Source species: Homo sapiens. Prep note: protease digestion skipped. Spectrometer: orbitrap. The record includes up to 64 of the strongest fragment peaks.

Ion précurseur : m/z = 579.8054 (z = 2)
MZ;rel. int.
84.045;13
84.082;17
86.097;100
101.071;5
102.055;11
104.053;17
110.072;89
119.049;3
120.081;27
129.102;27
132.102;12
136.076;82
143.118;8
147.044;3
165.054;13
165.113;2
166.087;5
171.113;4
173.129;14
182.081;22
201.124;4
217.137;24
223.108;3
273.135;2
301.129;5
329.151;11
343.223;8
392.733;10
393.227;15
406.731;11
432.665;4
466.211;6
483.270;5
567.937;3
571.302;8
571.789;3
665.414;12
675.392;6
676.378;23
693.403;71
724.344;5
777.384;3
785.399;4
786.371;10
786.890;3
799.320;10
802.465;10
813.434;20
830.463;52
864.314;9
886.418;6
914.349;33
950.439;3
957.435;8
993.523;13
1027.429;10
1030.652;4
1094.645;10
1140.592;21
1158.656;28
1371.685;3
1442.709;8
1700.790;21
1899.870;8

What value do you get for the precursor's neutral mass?
Mass (neutral) 1157.596 Da, computed as (m/z − 1.00728) × 2.

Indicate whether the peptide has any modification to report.
No reportable modification.

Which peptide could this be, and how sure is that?
QPRTPLHYF [firm, 99%]

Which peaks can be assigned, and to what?
86.097: Imm-L/I, 110.072: Imm-H, 136.076: Imm-Y, 693.403: b6+, 830.463: b7+, 120.081: Imm-F, 676.378: b6-NH3+, 813.434: b7-NH3+, 84.045: Imm-Q-NH3, 993.523: b8+, 665.414: a6+, 329.151: y2+, 406.731: b7-H2O++, 802.465: a7+, 571.302: prec-NH3++, 466.211: y3+, 675.392: b6-H2O+, 301.129: int(HY), 101.071: a1+, 483.270: b4+, 166.087: y1+, 777.384: y6+, 273.135: int(HY-CO)

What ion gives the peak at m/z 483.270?
m/z 483.270 is identified as b4+, representing the first 4 residues (QPRT), charge 1+.

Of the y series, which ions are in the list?
y1, y2, y3 and y6.

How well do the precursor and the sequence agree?
m/z (calc) = 579.8064; error = -1.7 ppm.